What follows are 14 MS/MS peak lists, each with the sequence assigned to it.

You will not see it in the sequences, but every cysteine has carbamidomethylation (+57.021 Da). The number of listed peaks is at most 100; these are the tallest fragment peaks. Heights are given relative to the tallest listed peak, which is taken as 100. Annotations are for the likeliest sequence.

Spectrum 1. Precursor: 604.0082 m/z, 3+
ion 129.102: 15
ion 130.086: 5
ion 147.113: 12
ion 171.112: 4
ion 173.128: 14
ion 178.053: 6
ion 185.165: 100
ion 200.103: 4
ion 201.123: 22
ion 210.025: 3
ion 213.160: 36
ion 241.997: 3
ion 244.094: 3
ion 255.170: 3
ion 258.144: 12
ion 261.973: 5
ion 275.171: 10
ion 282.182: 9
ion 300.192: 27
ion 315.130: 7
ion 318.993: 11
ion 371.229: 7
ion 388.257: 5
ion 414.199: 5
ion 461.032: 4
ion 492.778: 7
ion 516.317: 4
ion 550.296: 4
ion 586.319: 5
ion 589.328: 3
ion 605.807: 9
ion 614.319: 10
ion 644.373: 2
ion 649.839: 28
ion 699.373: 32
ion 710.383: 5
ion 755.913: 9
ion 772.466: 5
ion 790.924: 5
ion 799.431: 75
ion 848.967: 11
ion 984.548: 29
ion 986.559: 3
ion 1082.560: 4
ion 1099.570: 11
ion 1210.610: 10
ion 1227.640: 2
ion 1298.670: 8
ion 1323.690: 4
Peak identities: [(147.11, "y1+"), (275.17, "y2+"), (388.26, "y3+"), (516.32, "y4+"), (644.37, "y5+"), (772.47, "y6+"), (984.55, "y8+"), (492.78, "y8++"), (1099.57, "y9+"), (550.30, "y9++"), (1227.64, "y10+"), (614.32, "y10++"), (1298.67, "y11+"), (649.84, "y11++"), (699.37, "y12++"), (755.91, "y13++"), (799.43, "y14++"), (848.97, "y15++"), (213.16, "b2+"), (300.19, "b3+"), (129.10, "y1-H2O+"), (130.09, "y1-NH3+"), (258.14, "y2-NH3+"), (371.23, "y3-NH3+"), (1210.61, "y10-NH3+"), (605.81, "y10-NH3++"), (790.92, "y14-NH3++"), (282.18, "b3-H2O+"), (185.17, "a2+"), (171.11, "int VA"), (173.13, "int SL-CO"), (200.10, "int AQ"), (201.12, "int SL"), (244.09, "int QD"), (315.13, "int AQD"), (414.20, "int VAQD"), (710.38, "int PDKQQI")]
Candidate: IVSLVAQDPDKQQIQK (prob. 0.99)
Share of listed intensity explained: 91%; Measured neutral mass: 1809.003 Da

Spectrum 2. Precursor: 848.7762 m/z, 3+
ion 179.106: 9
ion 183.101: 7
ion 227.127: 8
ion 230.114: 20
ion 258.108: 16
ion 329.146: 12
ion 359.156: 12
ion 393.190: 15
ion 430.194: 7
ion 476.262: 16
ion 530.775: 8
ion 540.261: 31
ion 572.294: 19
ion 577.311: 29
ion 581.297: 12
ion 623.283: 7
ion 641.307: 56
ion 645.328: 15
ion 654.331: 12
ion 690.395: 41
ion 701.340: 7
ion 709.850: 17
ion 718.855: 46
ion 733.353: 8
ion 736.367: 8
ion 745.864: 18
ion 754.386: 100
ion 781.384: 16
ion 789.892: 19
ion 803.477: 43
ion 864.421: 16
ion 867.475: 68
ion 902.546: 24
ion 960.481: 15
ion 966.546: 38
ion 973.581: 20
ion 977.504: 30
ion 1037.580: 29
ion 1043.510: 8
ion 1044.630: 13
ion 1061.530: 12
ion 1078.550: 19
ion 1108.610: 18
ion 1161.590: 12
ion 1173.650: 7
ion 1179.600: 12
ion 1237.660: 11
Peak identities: [(393.19, "y3+"), (540.26, "y4+"), (641.31, "y5+"), (754.39, "y6+"), (867.48, "y7+"), (966.55, "y8+"), (1037.58, "y9+"), (1108.61, "y10+"), (1237.66, "y11+"), (864.42, "b7+"), (977.50, "b8+"), (1078.55, "b9+"), (1179.60, "b10+"), (654.33, "b11++"), (718.86, "b12++"), (789.89, "b14++"), (476.26, "y4-CH4SO+"), (577.31, "y5-CH4SO+"), (690.40, "y6-CH4SO+"), (803.48, "y7-CH4SO+"), (902.55, "y8-CH4SO+"), (973.58, "y9-CH4SO+"), (960.48, "b8-NH3+"), (1061.53, "b9-NH3+"), (530.78, "b9-H2O++"), (1161.59, "b10-H2O+"), (581.30, "b10-H2O++"), (645.33, "b11-H2O++"), (709.85, "b12-H2O++"), (745.86, "b13-NH3++"), (781.38, "b14-NH3++"), (230.11, "int TQ"), (258.11, "int QE"), (329.15, "int QEA"), (359.16, "int TQE"), (430.19, "int TQEA")]
Candidate: QLIHNEELTTQEAAVLITFAM[Oxidation]R (prob. 0.99)
Share of listed intensity explained: 90%; Measured neutral mass: 2543.307 Da

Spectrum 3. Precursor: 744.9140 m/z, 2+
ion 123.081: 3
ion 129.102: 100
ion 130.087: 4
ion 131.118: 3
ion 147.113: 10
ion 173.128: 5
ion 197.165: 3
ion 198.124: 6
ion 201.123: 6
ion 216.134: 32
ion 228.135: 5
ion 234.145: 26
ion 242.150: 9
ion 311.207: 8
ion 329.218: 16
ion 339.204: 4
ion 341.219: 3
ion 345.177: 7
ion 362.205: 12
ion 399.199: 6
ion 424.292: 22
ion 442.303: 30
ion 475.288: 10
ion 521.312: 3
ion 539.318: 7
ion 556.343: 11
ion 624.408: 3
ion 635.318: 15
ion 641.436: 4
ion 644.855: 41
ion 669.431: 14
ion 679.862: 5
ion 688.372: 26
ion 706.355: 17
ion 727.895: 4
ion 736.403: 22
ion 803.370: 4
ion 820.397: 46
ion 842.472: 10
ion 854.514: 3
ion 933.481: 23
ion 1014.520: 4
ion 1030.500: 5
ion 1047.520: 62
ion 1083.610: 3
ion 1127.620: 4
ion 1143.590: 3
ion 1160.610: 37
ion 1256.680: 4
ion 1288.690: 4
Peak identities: [(147.11, "y1+"), (234.15, "y2+"), (362.21, "y3+"), (475.29, "y4+"), (635.32, "y5+"), (706.36, "y6+"), (820.40, "y7+"), (933.48, "y8+"), (1047.52, "y9+"), (1160.61, "y10+"), (644.86, "y11++"), (688.37, "y12++"), (201.12, "b2+"), (329.22, "b3+"), (442.30, "b4+"), (556.34, "b5+"), (669.43, "b6+"), (854.51, "b8+"), (1127.62, "b10+"), (129.10, "y1-H2O+"), (130.09, "y1-NH3+"), (216.13, "y2-H2O+"), (345.18, "y3-NH3+"), (803.37, "y7-NH3+"), (1030.50, "y9-NH3+"), (1143.59, "y10-NH3+"), (679.86, "y12-NH3++"), (311.21, "b3-H2O+"), (424.29, "b4-H2O+"), (539.32, "b5-NH3+"), (173.13, "a2+"), (641.44, "a6+"), (736.40, "precursor-NH3++"), (228.14, "int LN"), (242.15, "int LQ"), (341.22, "int LNI")]
Candidate: LSKLNINACLQSK (prob. 0.99)
Share of listed intensity explained: 91%; Measured neutral mass: 1487.813 Da

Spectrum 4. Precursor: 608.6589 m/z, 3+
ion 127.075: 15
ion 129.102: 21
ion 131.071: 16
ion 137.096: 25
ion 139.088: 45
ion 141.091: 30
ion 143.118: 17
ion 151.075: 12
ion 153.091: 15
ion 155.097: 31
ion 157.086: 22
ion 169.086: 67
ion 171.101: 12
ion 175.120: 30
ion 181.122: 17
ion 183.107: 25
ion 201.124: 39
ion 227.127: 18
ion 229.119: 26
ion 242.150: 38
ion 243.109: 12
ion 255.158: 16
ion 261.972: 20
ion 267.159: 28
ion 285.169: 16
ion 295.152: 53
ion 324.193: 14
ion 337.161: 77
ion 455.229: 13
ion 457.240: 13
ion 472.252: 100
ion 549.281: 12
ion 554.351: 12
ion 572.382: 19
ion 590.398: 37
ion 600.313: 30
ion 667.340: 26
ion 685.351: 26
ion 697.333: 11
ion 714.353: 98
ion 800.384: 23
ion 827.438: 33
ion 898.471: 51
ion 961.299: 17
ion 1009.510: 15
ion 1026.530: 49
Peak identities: [(175.12, "y1+"), (472.25, "y4+"), (600.31, "y5+"), (714.35, "y6+"), (827.44, "y7+"), (898.47, "y8+"), (1026.53, "y9+"), (229.12, "b2+"), (685.35, "b6+"), (455.23, "y4-NH3+"), (697.33, "y6-NH3+"), (1009.51, "y9-NH3+"), (324.19, "b3-H2O+"), (667.34, "b6-H2O+"), (201.12, "a2+"), (242.15, "int IQ"), (243.11, "int QN"), (457.24, "int IQNT")]
Candidate: EVIQNTIQALNQPAER (prob. 0.99)
Share of listed intensity explained: 46%; Measured neutral mass: 1822.955 Da

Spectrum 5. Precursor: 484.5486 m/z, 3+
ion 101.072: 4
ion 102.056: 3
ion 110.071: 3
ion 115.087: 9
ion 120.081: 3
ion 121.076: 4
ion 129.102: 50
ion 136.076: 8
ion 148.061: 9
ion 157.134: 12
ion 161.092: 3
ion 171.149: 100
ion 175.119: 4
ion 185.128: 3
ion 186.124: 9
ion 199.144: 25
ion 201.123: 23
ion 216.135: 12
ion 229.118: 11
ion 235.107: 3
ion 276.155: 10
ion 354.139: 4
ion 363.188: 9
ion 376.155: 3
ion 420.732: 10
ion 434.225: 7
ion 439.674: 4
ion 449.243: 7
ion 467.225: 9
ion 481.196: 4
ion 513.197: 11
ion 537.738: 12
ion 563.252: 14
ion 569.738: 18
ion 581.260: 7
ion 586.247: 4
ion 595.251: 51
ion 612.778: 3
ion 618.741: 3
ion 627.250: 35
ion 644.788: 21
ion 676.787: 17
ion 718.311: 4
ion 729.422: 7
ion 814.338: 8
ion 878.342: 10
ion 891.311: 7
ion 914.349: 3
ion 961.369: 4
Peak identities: [(148.06, "y1+"), (276.16, "y2+"), (363.19, "y3+"), (434.23, "y4+"), (581.26, "y5+"), (718.31, "y6+"), (878.34, "y7+"), (439.67, "y7++"), (513.20, "y8++"), (569.74, "y9++"), (627.25, "y10++"), (676.79, "y11++"), (199.14, "b2+"), (563.25, "y5-H2O+"), (481.20, "y8-CH4SO++"), (537.74, "y9-CH4SO++"), (595.25, "y10-CH4SO++"), (618.74, "y10-NH3++"), (644.79, "y11-CH4SO++"), (171.15, "a2+"), (201.12, "int DL-CO"), (216.14, "int SK"), (229.12, "int DL"), (376.16, "int DLM[Oxidation]"), (102.06, "immonium E"), (110.07, "immonium H")]
Candidate: VVDLM[Oxidation]CHM[Oxidation]ASKE (prob. 0.99)
Share of listed intensity explained: 71%; Measured neutral mass: 1450.624 Da

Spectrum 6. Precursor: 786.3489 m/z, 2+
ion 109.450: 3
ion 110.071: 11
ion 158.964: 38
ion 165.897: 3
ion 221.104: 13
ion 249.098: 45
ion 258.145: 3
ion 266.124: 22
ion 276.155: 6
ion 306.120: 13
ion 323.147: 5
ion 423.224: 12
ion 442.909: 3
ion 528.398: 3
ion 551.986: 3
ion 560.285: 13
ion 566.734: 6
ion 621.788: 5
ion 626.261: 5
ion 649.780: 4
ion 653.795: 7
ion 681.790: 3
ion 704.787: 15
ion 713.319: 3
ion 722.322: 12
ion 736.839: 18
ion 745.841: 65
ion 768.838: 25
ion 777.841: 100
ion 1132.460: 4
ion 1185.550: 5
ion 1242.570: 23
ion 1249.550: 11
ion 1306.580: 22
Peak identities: [(276.16, "y2+"), (423.22, "y3+"), (560.29, "y4+"), (1249.55, "y10+"), (1306.58, "y11+"), (653.80, "y11++"), (722.32, "y12++"), (266.12, "b2+"), (323.15, "b3+"), (258.15, "y2-H2O+"), (1185.55, "y10-CH4SO+"), (1242.57, "y11-CH4SO+"), (621.79, "y11-CH4SO++"), (713.32, "y12-H2O++"), (249.10, "b2-NH3+"), (306.12, "b3-NH3+"), (1132.46, "b10-NH3+"), (566.73, "b10-NH3++"), (704.79, "b12-NH3++"), (777.84, "precursor-NH3++"), (110.07, "immonium H")]
Candidate: QHGPSTM[Oxidation]EQHFEK (prob. 0.99)
Share of listed intensity explained: 65%; Measured neutral mass: 1570.683 Da

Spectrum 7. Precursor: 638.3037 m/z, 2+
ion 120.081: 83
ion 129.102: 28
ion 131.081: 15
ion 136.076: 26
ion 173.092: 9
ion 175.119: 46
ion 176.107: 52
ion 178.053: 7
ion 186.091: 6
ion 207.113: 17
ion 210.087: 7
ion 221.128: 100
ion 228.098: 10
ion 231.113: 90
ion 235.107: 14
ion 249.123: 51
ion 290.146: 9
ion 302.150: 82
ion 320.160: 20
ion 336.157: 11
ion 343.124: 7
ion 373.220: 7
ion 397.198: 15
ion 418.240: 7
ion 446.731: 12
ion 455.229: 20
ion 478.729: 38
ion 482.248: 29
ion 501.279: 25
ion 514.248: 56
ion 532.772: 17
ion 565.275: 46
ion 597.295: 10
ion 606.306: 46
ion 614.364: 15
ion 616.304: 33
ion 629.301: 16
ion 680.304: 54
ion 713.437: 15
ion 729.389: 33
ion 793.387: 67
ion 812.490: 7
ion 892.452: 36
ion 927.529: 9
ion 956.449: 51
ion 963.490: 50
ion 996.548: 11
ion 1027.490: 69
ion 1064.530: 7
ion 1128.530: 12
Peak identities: [(175.12, "y1+"), (290.15, "y2+"), (418.24, "y3+"), (565.28, "y4+"), (680.30, "y5+"), (793.39, "y6+"), (397.20, "y6++"), (956.45, "y7+"), (478.73, "y7++"), (1027.49, "y8+"), (514.25, "y8++"), (1128.53, "y9+"), (249.12, "b2+"), (320.16, "b3+"), (501.28, "y4-CH4SO+"), (616.30, "y5-CH4SO+"), (729.39, "y6-CH4SO+"), (892.45, "y7-CH4SO+"), (446.73, "y7-CH4SO++"), (963.49, "y8-CH4SO+"), (482.25, "y8-CH4SO++"), (1064.53, "y9-CH4SO+"), (231.11, "b2-H2O+"), (302.15, "b3-H2O+"), (221.13, "a2+"), (606.31, "precursor-CH4SO++"), (629.30, "precursor-H2O++"), (173.09, "int TA"), (207.11, "int AY-CO"), (235.11, "int AY"), (336.16, "int TAY"), (120.08, "immonium F"), (136.08, "immonium Y")]
Candidate: FTAYLDM[Oxidation]KDR (prob. 0.99)
Share of listed intensity explained: 84%; Measured neutral mass: 1274.593 Da

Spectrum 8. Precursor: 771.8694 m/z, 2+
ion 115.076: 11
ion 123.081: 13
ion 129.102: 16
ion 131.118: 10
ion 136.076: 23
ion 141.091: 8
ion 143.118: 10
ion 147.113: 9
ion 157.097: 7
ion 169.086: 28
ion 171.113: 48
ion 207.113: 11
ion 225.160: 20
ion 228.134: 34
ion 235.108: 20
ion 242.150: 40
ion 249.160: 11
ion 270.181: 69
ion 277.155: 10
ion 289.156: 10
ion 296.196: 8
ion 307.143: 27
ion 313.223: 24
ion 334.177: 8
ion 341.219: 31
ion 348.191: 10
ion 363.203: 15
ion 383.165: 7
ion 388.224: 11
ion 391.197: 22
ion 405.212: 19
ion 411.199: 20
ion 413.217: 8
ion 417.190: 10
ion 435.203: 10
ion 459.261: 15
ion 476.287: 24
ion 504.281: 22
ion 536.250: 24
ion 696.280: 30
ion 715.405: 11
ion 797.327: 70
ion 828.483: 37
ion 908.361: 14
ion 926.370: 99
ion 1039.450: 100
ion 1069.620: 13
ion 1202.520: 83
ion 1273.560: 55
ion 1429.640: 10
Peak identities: [(147.11, "y1+"), (307.14, "y2+"), (435.20, "y3+"), (536.25, "y4+"), (696.28, "y5+"), (797.33, "y6+"), (926.37, "y7+"), (1039.45, "y8+"), (1202.52, "y9+"), (1273.56, "y10+"), (1429.64, "y12+"), (171.11, "b2+"), (270.18, "b3+"), (341.22, "b4+"), (504.28, "b5+"), (129.10, "y1-H2O+"), (417.19, "y3-H2O+"), (908.36, "y7-H2O+"), (143.12, "a2+"), (313.22, "a4+"), (476.29, "a5+"), (157.10, "int GV"), (207.11, "int AY-CO"), (228.13, "int GVA"), (235.11, "int AY"), (249.16, "int YL-CO"), (277.16, "int YL"), (334.18, "int VAY"), (348.19, "int AYL"), (391.20, "int GVAY"), (136.08, "immonium Y")]
Candidate: IGVAYLETCTQCK (prob. 0.99)
Share of listed intensity explained: 76%; Measured neutral mass: 1541.724 Da

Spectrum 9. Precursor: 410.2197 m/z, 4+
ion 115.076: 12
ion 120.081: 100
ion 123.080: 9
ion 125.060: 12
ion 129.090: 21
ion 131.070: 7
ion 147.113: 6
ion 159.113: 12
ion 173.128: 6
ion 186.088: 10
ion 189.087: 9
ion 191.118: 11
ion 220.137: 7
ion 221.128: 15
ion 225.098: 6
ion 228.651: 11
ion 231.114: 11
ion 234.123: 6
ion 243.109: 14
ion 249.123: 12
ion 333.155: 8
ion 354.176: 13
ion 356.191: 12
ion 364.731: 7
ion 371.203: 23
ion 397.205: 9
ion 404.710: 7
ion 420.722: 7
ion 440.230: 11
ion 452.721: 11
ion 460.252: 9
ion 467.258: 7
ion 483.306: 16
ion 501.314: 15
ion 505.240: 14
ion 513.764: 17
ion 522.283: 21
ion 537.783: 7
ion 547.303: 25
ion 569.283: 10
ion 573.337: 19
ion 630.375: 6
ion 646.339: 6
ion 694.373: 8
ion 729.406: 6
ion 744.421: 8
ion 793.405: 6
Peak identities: [(147.11, "y1+"), (547.30, "y4+"), (694.37, "y5+"), (404.71, "y6++"), (440.23, "y7++"), (513.76, "y8++"), (371.20, "b3+"), (483.31, "y4-CH4SO+"), (630.38, "y5-CH4SO+"), (744.42, "y6-CH4SO+"), (569.28, "y9-NH3++"), (120.08, "b2-H2O++"), (354.18, "b3-NH3+"), (467.26, "b4-NH3+"), (333.16, "int FAN"), (356.19, "int QNI")]
Candidate: KQNIQFANFPM[Oxidation]RK (prob. 0.99)
Share of listed intensity explained: 46%; Measured neutral mass: 1636.850 Da

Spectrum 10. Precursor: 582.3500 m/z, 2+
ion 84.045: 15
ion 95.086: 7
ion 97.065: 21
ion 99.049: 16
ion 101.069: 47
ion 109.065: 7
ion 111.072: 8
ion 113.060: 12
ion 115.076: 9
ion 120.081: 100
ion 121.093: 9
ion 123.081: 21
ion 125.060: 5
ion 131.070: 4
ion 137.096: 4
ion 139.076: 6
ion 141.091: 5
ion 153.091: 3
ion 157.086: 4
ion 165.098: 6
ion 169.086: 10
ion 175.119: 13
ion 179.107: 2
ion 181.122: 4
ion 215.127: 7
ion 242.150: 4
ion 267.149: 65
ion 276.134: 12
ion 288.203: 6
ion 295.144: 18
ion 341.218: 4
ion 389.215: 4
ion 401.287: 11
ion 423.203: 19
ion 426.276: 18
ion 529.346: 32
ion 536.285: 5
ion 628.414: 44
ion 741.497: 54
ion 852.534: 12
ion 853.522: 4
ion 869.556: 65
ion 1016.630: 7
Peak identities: [(175.12, "y1+"), (288.20, "y2+"), (401.29, "y3+"), (529.35, "y4+"), (628.41, "y5+"), (741.50, "y6+"), (869.56, "y7+"), (1016.63, "y8+"), (295.14, "b2+"), (423.20, "b3+"), (536.29, "b4+"), (852.53, "y7-NH3+"), (267.15, "a2+"), (242.15, "int QL"), (276.13, "int FQ"), (341.22, "int QLV"), (389.22, "int FQL"), (84.05, "immonium Q-NH3"), (120.08, "immonium F")]
Candidate: FFQLVQLLR (prob. 0.99)
Share of listed intensity explained: 67%; Measured neutral mass: 1162.685 Da

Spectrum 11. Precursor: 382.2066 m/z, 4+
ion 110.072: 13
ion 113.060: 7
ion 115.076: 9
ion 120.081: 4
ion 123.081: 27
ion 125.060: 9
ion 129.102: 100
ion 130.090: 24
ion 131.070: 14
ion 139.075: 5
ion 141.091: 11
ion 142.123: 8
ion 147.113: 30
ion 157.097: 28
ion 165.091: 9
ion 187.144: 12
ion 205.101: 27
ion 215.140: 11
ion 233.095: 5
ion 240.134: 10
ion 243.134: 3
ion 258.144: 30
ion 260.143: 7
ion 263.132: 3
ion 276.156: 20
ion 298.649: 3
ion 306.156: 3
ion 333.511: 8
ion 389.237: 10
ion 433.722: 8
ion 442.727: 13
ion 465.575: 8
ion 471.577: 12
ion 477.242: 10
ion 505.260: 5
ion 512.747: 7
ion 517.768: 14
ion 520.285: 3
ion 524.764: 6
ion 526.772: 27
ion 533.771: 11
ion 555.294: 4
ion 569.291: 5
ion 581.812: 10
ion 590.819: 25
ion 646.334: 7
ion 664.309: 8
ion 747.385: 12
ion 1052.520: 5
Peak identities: [(147.11, "y1+"), (276.16, "y2+"), (389.24, "y3+"), (646.33, "y6+"), (747.39, "y7+"), (442.73, "y8++"), (1052.52, "y10+"), (526.77, "y10++"), (590.82, "y11++"), (471.58, "y13+++"), (215.14, "b2+"), (505.26, "b9++"), (533.77, "b10++"), (569.29, "b11++"), (129.10, "y1-H2O+"), (258.14, "y2-H2O+"), (433.72, "y8-H2O++"), (517.77, "y10-H2O++"), (581.81, "y11-H2O++"), (524.76, "b10-H2O++"), (187.14, "a2+"), (205.10, "int TM-CO"), (233.10, "int TM"), (243.13, "int IE"), (260.14, "int MK"), (306.16, "int PAH"), (110.07, "immonium H")]
Candidate: LTMKPAHTEGAIEK (prob. 0.99)
Share of listed intensity explained: 66%; Measured neutral mass: 1524.797 Da

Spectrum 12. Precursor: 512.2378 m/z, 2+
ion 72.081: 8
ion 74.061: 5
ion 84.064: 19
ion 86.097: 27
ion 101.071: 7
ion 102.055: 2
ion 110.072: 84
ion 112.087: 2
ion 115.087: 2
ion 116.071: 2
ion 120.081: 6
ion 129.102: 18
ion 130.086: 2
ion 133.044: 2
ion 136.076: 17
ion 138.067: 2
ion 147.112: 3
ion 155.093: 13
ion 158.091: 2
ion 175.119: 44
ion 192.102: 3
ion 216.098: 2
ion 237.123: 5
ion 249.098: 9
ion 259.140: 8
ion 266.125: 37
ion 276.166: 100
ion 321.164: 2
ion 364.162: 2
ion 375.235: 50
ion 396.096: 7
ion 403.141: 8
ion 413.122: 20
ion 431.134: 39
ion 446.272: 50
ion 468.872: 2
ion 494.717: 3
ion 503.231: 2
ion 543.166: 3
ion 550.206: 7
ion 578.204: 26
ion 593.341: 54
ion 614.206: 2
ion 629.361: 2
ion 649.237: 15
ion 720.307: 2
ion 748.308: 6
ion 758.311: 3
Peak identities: [(175.12, "y1+"), (276.17, "y2+"), (375.24, "y3+"), (649.24, "b5+"), (748.31, "b6+"), (158.09, "y1-NH3+"), (259.14, "y2-NH3+"), (503.23, "precursor-H2O++"), (72.08, "immonium V"), (74.06, "immonium T"), (110.07, "immonium H"), (112.09, "immonium R-NH3"), (136.08, "immonium Y")]
Candidate: HYSM[Oxidation]NVTR (prob. 0.85)
Share of listed intensity explained: 47%; Measured neutral mass: 1022.461 Da

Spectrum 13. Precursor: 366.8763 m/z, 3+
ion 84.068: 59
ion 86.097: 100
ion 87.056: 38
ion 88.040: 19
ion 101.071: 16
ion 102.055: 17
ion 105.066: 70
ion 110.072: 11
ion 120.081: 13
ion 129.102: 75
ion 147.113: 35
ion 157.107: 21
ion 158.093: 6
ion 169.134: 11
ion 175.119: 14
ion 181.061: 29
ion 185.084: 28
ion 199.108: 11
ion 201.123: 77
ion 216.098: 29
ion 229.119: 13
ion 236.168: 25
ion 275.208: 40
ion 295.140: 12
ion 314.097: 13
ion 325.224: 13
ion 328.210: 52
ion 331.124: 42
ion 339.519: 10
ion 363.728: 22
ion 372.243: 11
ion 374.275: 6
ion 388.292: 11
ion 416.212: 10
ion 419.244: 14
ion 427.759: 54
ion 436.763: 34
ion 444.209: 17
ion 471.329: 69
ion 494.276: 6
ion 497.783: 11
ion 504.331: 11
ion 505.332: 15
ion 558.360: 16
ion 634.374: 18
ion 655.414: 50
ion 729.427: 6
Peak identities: [(147.11, "y1+"), (275.21, "y2+"), (374.28, "y3+"), (471.33, "y4+"), (236.17, "y4++"), (558.36, "y5+"), (655.41, "y6+"), (328.21, "y6++"), (216.10, "b2+"), (331.12, "b3+"), (444.21, "b4+"), (129.10, "y1-H2O+"), (497.78, "y9-NH3++"), (314.10, "b3-NH3+"), (416.21, "a4+"), (325.22, "int PVK"), (86.10, "immonium L/I"), (88.04, "immonium D"), (101.07, "immonium Q")]
Candidate: SQDLPSPVKK (prob. 0.99)
Share of listed intensity explained: 50%; Measured neutral mass: 1097.607 Da

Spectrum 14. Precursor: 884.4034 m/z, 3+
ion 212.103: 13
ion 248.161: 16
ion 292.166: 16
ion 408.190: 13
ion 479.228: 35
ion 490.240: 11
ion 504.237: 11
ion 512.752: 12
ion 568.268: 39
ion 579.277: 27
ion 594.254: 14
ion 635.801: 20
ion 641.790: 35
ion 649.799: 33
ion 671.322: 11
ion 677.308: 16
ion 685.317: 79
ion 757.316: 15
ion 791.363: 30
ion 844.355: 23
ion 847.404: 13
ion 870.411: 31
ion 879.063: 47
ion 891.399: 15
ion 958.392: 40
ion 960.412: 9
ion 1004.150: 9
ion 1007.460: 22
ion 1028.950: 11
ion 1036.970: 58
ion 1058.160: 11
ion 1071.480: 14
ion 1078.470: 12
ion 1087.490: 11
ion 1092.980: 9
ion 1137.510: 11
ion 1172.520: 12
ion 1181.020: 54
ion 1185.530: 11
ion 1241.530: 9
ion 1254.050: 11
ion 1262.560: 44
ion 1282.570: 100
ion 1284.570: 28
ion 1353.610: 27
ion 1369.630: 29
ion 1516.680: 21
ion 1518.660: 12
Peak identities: [(248.16, "y2+"), (408.19, "y3+"), (479.23, "y4+"), (594.25, "y5+"), (757.32, "y6+"), (844.36, "y7+"), (958.39, "y8+"), (1071.48, "y9+"), (1185.53, "y10+"), (1282.57, "y11+"), (641.79, "y11++"), (1353.61, "y12+"), (677.31, "y12++"), (1516.68, "y13+"), (891.40, "y15++"), (1036.97, "y18++"), (292.17, "b2+"), (579.28, "b5+"), (870.41, "b8+"), (1007.46, "b9+"), (504.24, "b9++"), (568.27, "b10++"), (649.80, "b11++"), (1369.63, "b12+"), (685.32, "b12++"), (847.40, "b15++"), (1092.98, "y19-NH3++"), (1078.47, "b19-NH3++"), (212.10, "int PN")]
Candidate: KYSAEPGHHQYAPNINSYDACTK (prob. 0.99)
Share of listed intensity explained: 68%; Measured neutral mass: 2650.188 Da

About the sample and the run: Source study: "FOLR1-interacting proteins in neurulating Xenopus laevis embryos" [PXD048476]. Sample origin: Xenopus laevis. The study asks how folate receptor 1 (FOLR1) acts during neural tube formation beyond its role in folate transport. FOLR1 was immunoprecipitated from lysates of neurulating Xenopus laevis embryos, and the co-precipitated proteins were identified by LC-MS/MS. Control immunoprecipitations used anti-GFP antibody or normal rabbit IgG. Stage 16 embryo lysates; FOLR1 immunoprecipitation with cross-linked protein G beads; short SDS-PAGE run; in-gel trypsin digestion; nanoLC C18 separation on Q Exactive Plus; top 15 HCD data-dependent acquisition; X! Tandem search. Digestion enzyme: trypsin.